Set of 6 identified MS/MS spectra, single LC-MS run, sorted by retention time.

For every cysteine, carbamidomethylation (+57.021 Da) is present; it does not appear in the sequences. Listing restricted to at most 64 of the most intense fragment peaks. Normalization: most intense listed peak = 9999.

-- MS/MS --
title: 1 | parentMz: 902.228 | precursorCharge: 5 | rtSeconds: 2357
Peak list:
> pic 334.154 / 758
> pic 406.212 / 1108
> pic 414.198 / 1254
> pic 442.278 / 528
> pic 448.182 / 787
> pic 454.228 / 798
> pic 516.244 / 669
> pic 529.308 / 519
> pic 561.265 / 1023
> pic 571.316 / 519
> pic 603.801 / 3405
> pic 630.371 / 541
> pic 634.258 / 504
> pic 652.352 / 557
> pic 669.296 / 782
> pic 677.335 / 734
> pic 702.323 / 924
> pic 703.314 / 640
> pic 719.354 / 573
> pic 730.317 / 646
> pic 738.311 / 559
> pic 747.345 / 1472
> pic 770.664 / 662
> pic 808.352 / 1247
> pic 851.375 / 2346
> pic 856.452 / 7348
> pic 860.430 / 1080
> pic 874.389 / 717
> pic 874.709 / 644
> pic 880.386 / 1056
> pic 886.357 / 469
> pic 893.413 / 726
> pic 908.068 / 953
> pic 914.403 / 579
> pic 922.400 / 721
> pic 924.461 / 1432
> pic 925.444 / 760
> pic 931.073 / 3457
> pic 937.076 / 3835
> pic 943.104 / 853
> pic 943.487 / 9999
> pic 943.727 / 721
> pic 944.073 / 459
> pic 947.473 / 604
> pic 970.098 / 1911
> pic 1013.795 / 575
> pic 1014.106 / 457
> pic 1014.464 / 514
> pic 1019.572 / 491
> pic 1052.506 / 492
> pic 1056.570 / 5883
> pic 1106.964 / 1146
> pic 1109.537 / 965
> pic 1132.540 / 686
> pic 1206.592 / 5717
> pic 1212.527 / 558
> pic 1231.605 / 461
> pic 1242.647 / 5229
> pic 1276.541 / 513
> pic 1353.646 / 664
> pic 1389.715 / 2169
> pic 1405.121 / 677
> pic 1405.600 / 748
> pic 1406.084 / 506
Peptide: DGQRPDGWCQYHDRPSQEPIESTSVLLFPGQGSQFVGMAK as its M+2 isotope
P(correct): 0.90
Bonds covered: 13 of 39
Measured neutral mass: 4506.104 Da (M+2 peak)
Identified fragments: [(406.212, "y4+"), (603.801, "y12++"), (652.352, "y6+"), (669.296, "b6+"), (677.335, "y13++"), (738.311, "b18+++"), (770.664, "b19+++"), (808.352, "b20+++"), (851.375, "b21+++"), (880.386, "b22+++"), (924.461, "y9+"), (1013.795, "b26+++"), (1106.964, "b18++"), (1109.537, "y11+"), (1206.592, "y12+"), (1276.541, "b21++"), (1405.121, "b24-H2O++"), (1405.600, "b24-NH3++")]

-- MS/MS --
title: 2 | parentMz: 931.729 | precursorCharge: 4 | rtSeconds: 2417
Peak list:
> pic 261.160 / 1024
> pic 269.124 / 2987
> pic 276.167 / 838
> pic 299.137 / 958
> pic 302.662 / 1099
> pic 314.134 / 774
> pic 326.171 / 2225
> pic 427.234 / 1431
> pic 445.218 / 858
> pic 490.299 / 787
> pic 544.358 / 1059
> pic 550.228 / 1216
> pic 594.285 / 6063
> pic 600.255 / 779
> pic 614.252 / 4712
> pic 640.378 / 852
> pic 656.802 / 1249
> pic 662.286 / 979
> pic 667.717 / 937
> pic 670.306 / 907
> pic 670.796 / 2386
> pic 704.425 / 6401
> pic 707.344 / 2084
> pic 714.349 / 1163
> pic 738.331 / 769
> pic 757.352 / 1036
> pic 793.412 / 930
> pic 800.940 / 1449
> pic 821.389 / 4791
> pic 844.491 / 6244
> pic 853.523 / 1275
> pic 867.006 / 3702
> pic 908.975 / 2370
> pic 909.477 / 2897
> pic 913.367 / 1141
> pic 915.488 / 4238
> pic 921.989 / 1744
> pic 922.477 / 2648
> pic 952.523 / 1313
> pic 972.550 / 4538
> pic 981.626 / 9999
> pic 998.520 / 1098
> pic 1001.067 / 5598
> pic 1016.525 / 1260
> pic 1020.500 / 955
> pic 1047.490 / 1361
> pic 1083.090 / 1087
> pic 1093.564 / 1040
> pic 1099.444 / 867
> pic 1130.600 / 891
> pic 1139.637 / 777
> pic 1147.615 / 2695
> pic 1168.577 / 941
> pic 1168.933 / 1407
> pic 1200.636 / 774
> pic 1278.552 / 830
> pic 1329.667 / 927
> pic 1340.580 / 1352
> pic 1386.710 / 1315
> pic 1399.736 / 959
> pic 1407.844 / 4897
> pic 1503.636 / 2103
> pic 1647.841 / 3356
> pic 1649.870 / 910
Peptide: AFPQCQFDHWQLYPGNPLDPNSKPGALVAGIRK as its M+2 isotope
P(correct): 0.85
Alternatives: other, probability 0.15
Bonds covered: 8 of 32
Measured neutral mass: 3722.887 Da (M+2 peak)
Identified fragments: [(269.124, "int(PGN)"), (299.137, "int(PNS)"), (326.171, "int(PLD)"), (544.358, "y5+"), (594.285, "int(PGNPLD)"), (667.717, "y20+++"), (704.425, "y14++"), (867.006, "y17++"), (952.523, "y19++"), (981.626, "y10+"), (1001.067, "y20++"), (1093.564, "y29+++"), (1168.577, "y31+++"), (1407.844, "y14+")]

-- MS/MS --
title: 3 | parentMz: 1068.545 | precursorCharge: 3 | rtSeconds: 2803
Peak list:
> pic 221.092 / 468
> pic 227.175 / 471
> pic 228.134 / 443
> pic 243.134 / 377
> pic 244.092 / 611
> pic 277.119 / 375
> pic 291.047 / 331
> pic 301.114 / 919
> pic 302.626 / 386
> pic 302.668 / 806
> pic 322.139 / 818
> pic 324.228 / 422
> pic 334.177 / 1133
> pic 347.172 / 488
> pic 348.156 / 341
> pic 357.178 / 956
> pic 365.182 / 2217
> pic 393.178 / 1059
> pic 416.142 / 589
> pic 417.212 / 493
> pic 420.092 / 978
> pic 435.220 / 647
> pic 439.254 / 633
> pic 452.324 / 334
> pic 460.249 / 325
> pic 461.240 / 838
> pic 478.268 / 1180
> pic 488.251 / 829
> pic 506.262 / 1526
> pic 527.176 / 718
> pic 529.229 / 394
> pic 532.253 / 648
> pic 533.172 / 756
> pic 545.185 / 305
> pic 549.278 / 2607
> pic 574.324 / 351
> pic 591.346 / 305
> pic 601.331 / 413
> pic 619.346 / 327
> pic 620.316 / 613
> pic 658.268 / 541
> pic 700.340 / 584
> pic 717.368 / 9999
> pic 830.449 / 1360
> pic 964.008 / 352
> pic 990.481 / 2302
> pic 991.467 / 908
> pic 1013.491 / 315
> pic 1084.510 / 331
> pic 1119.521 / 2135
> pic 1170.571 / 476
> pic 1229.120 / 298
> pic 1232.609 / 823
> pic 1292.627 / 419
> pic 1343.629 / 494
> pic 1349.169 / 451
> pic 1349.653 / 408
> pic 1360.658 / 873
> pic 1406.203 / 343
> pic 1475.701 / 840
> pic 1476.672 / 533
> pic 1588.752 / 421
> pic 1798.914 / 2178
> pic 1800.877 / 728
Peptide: ATGYLIEDGQDLKPIIDQLECLPAPNYR as its M+1 isotope
P(correct): 0.99
Bonds covered: 15 of 27
Measured neutral mass: 3202.613 Da (M+1 peak)
Identified fragments: [(221.092, "int(GY)"), (227.175, "int(LI)"), (243.134, "int(IE)"), (244.092, "int(QD)"), (301.114, "int(DGQ)"), (322.139, "int(TGY)"), (324.228, "int(PII)"), (334.177, "int(GYL)"), (357.178, "int(QDL)"), (365.182, "a4+"), (393.178, "b4+"), (416.142, "int(DGQD)"), (435.220, "int(TGYL)"), (439.254, "int(PIID)"), (452.324, "int(LKPI)"), (478.268, "a5+"), (488.251, "b5-H2O+"), (506.262, "b5+"), (532.253, "y4-NH3+"), (549.278, "y4+"), (591.346, "a6+"), (601.331, "b6-H2O+"), (619.346, "b6+"), (620.316, "y5+"), (700.340, "y6-NH3+"), (717.368, "y6+"), (830.449, "y7+"), (964.008, "y16++"), (990.481, "y8+"), (1119.521, "y9+"), (1232.609, "y10+"), (1292.627, "y22++"), (1343.629, "y11-NH3+"), (1349.169, "y23++"), (1360.658, "y11+"), (1475.701, "y12+"), (1588.752, "y13+"), (1798.914, "y15+")]

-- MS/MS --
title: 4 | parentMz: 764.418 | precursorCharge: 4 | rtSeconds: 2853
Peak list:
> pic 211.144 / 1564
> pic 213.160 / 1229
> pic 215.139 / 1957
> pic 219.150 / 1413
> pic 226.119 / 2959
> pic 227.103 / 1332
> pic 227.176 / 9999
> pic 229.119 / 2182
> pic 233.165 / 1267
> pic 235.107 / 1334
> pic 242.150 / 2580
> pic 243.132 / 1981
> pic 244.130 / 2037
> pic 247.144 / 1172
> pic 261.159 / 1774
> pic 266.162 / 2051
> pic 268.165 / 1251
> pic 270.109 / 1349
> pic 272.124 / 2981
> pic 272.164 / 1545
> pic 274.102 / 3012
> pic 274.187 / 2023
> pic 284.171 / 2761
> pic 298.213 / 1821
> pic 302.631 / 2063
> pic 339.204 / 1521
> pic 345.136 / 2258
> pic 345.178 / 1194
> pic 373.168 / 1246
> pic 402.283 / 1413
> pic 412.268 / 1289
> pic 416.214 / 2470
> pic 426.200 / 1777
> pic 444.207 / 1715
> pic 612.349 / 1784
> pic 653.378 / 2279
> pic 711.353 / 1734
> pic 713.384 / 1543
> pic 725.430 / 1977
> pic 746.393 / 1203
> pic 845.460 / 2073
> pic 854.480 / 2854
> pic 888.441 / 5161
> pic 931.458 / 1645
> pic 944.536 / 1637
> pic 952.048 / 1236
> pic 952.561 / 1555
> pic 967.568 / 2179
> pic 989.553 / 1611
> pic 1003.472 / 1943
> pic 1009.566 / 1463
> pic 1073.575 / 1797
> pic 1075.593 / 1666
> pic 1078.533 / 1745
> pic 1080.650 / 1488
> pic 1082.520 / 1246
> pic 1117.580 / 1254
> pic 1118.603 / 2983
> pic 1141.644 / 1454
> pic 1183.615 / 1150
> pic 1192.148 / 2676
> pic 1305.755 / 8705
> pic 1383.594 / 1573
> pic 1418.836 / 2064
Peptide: LIATDGVFSMDGDIAKLPQILELAEKHK as its M+2 isotope
P(correct): 0.99
Bonds covered: 15 of 27
Measured neutral mass: 3053.643 Da (M+2 peak)
Identified fragments: [(227.176, "b2+"), (266.162, "y2-H2O+"), (272.124, "int(DGV)"), (274.102, "int(TDG)"), (284.171, "y2+"), (298.213, "b3+"), (339.204, "int(LPQ)"), (412.268, "y3+"), (612.349, "y5+"), (653.378, "y11++"), (725.430, "y6+"), (854.480, "y7+"), (952.048, "y17++"), (967.568, "y8+"), (1009.566, "y18++"), (1080.650, "y9+"), (1118.603, "y20++"), (1183.615, "y21-NH3++"), (1192.148, "y21++"), (1305.755, "y11+"), (1418.836, "y12+")]

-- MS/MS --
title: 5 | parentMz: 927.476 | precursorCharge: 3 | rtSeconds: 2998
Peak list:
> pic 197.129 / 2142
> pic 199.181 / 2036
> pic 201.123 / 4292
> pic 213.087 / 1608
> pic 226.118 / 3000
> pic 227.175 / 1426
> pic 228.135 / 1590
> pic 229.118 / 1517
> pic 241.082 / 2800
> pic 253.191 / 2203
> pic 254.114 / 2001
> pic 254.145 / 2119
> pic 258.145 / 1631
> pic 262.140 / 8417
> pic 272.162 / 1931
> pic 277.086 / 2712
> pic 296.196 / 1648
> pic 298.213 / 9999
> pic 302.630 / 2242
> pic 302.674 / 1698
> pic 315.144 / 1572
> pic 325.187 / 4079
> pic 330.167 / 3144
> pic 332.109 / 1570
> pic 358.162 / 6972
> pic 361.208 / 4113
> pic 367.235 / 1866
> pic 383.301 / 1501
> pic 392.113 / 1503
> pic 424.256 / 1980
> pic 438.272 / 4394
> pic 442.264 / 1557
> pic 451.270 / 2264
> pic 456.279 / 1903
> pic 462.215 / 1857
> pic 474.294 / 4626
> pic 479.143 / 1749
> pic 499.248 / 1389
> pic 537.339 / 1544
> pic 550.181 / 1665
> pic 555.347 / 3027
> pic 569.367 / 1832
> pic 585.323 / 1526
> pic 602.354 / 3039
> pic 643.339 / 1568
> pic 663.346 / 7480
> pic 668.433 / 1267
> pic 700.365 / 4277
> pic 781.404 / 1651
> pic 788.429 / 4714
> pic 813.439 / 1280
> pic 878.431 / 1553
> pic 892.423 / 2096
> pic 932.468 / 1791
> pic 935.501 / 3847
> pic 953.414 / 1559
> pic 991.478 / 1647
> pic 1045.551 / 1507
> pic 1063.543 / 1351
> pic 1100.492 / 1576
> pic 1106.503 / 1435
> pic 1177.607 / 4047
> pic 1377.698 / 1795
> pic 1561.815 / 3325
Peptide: LALLSAVASDEM[+15.9949]PSSLNQFWQLVDK as its M+2 isotope
P(correct): 0.99
Bonds covered: 13 of 24
Measured neutral mass: 2779.406 Da (M+2 peak)
Identified fragments: [(258.145, "int(SAV)"), (262.140, "y2+"), (272.162, "int(LSA)"), (298.213, "b3+"), (332.109, "int(SDE)"), (361.208, "y3+"), (392.113, "int(DEM[+15.9949])"), (456.279, "y4-H2O+"), (462.215, "int(QFW)"), (474.294, "y4+"), (479.143, "int(SDEM[+15.9949])"), (499.248, "int(PSSLN)"), (569.367, "b6+"), (585.323, "y5-NH3+"), (602.354, "y5+"), (668.433, "b7+"), (781.404, "y13++"), (788.429, "y6+"), (935.501, "y7+"), (1045.551, "y8-H2O+"), (1063.543, "y8+"), (1177.607, "y9+"), (1377.698, "y11+"), (1561.815, "y13+")]

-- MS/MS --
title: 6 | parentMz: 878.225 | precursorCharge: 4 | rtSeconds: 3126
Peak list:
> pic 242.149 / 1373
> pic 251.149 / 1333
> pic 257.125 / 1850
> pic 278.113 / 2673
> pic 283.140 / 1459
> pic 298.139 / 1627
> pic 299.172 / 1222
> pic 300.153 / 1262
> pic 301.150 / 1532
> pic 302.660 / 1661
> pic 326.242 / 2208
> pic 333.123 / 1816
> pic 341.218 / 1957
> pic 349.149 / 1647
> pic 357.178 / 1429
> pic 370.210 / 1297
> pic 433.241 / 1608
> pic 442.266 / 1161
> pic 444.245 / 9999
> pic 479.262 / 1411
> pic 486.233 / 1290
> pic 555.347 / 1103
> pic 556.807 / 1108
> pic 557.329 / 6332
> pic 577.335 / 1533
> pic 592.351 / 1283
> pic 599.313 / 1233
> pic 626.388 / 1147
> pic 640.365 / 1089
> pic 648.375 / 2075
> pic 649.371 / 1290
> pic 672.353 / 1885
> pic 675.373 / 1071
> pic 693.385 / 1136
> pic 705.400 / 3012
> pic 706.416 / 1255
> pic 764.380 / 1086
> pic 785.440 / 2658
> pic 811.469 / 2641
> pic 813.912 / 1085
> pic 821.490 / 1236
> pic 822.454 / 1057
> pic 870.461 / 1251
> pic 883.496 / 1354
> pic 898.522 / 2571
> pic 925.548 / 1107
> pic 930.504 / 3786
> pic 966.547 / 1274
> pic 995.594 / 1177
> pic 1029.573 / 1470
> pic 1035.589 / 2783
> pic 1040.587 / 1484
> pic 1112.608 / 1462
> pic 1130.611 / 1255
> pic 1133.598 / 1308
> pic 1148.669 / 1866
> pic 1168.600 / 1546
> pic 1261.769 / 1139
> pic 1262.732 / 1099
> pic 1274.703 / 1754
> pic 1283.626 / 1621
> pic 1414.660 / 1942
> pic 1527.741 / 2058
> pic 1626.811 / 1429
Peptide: KSTFIAGPQVTLADLQVIVLMDTMDKFLANTK as its M+1 isotope
P(correct): 0.99
Bonds covered: 16 of 31
Measured neutral mass: 3508.871 Da (M+1 peak)
Identified fragments: [(242.149, "int(IAG)"), (283.140, "int(GPQ)"), (299.172, "b3-H2O+"), (300.153, "b3-NH3+"), (326.242, "int(IVL)"), (341.218, "int(LQV)"), (357.178, "int(DLQ)"), (433.241, "y4+"), (442.266, "int(QVTL)"), (556.807, "b11-H2O++"), (577.335, "b5+"), (648.375, "b6+"), (649.371, "b13-NH3++"), (675.373, "y6-H2O+"), (693.385, "y6+"), (705.400, "b7+"), (764.380, "y13++"), (813.912, "y14++"), (821.490, "y7+"), (870.461, "y15++"), (930.504, "b9+"), (1029.573, "b10+"), (1112.608, "b11-H2O+"), (1130.611, "b11+"), (1133.598, "y20++"), (1168.600, "y10+"), (1283.626, "y11+"), (1414.660, "y12+"), (1527.741, "y13+"), (1626.811, "y14+")]

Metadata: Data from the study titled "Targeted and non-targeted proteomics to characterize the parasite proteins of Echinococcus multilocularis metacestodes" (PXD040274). The sample is from Echinococcus multilocularis. Digestion enzyme: trypsin. Precursors were fragmented using HCD.